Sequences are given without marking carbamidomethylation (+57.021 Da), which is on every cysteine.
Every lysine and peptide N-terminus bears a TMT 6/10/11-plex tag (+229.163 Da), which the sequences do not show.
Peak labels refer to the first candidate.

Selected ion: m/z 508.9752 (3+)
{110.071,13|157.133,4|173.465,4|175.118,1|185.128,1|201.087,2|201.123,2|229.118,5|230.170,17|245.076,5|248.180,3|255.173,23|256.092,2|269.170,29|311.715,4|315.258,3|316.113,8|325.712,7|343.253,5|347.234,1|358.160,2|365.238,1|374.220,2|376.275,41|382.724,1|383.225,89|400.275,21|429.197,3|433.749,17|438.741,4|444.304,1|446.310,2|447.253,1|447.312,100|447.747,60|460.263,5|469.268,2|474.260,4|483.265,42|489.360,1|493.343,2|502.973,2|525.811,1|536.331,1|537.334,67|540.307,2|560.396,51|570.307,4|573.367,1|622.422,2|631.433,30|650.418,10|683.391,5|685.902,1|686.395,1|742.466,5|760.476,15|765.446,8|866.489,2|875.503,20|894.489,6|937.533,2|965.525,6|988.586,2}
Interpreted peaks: 376.275 is y(1) +K; 447.312 is y(2) +A; 560.396 is y(3) +L; 631.433 is y(4) +A; 760.476 is y(5) +E; 875.503 is y(6) +D; 988.586 is y(7) +L; 343.253 is b(1) +I; 400.275 is b(2) +G; 537.334 is b(3) +H; 269.170 is b(3)^2+; 650.418 is b(4) +L; 325.712 is b(4)^2+; 765.446 is b(5) +D; 383.225 is b(5)^2+; 894.489 is b(6) +E; 447.747 is b(6)^2+; 965.525 is b(7) +A; 483.265 is b(7)^2+; 742.466 is y(5)-H2O; 374.220 is b(5)-H2O^2+; 438.741 is b(6)-H2O^2+; 474.260 is b(7)-H2O^2+; 315.258 is a(1); 622.422 is a(4); 866.489 is a(6); 937.533 is a(7); 502.973 is parent-H2O^3+; 157.133 is internal AL-CO; 185.128 is internal AL; 201.087 is internal EA; 201.123 is internal LD-CO; 229.118 is internal LD; 245.076 is internal DE; 316.113 is internal DEA; 358.160 is internal LDE; 429.197 is internal LDEA; 110.071 is imm H; 230.170 is tag ion
Proposed sequence: IGHLDEALAK (99%)
Formula: C63[13C]8H119N15[15N]2O19
Calculated mass: 1523.9077 Da
Precursor mass error: -2.6 ppm
Intensity explained: 89%
Bonds covered: 9 of 9
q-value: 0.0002
Source protein: UDP-N-acetylglucosamine transferase subunit ALG13 (ALG13, G0S9I9)
Protein positions: 158-167
Neutral mass: 1523.904 Da

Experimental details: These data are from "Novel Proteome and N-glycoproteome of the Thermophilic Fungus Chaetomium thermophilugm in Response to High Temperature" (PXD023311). Sample source (organism): Thermochaetoides thermophila. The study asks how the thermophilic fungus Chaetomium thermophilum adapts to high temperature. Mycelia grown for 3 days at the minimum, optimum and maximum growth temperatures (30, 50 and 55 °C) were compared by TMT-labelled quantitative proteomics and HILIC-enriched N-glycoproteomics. Recorded for this sample: strain: CGMCC 3.17990; material: mycelium; medium: CCM medium; time: 3 days growth; temperature: 30, 50 and 55 °C mixed in one TMT set; fraction: 3. For digestion, trypsin was used. Mass spectrometer Q Exactive Plus, fragmentation HCD.